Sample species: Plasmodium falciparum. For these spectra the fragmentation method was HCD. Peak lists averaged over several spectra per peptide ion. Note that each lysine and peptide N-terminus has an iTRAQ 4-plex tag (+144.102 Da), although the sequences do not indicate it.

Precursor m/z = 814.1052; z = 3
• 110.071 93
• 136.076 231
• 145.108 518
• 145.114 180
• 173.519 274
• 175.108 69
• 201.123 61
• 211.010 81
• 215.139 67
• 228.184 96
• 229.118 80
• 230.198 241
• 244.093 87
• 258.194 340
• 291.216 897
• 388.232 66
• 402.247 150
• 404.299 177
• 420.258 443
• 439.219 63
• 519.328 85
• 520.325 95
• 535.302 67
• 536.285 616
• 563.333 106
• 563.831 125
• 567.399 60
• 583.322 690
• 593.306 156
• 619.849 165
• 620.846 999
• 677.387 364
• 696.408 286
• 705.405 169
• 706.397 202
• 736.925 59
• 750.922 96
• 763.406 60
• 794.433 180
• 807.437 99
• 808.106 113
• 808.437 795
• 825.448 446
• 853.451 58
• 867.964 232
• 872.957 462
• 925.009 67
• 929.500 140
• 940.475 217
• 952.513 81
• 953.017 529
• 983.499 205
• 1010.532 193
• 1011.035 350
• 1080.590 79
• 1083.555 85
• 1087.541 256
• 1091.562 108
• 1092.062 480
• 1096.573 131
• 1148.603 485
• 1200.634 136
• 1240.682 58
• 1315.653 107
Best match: IYDGLFKDIFDEIYEK
Est. probability: 0.99
Mods: only the fixed ones
Chemical formula: C108[13C]9H174N21[15N]3O32
Theoretical neutral mass: 2439.2939 Da
Explained intensity: 79%
Cleavages seen: 15 of 15
Stretches of unproven order: none
Peaks accounted for:
620.846,b(8)++
291.216,y(1)+
808.437,b(11)++
583.322,y(3)+
536.285,b(3)+
953.017,y(13)++
145.108,intact tag
1092.062,y(15)++
872.957,b(12)++
825.448,y(5)+
420.258,y(2)+
677.387,b(9)++
1011.035,b(14)++
258.194,b(1)+
696.408,y(4)+
1087.541,y(7)+
230.198,a(1)+
867.964,y(11)++
136.076,imm(Y)
940.475,y(6)+
706.397,b(5)+
1010.532,y(14)++
794.433,y(10)++
593.306,b(4)+
402.247,y(2)-H2O+
929.500,b(13)++
1200.634,y(8)+
563.831,b(7)++ isotope
808.106,precursor-H2O+++
1315.653,y(9)+
563.333,b(7)++
807.437,y(5)-H2O+
750.922,b(10)++
1083.555,y(15)-NH3++
229.118,int(DI)
535.302,int(FKD)
388.232,int(KD)
201.123,int(DI-CO)
1240.682,b(8)+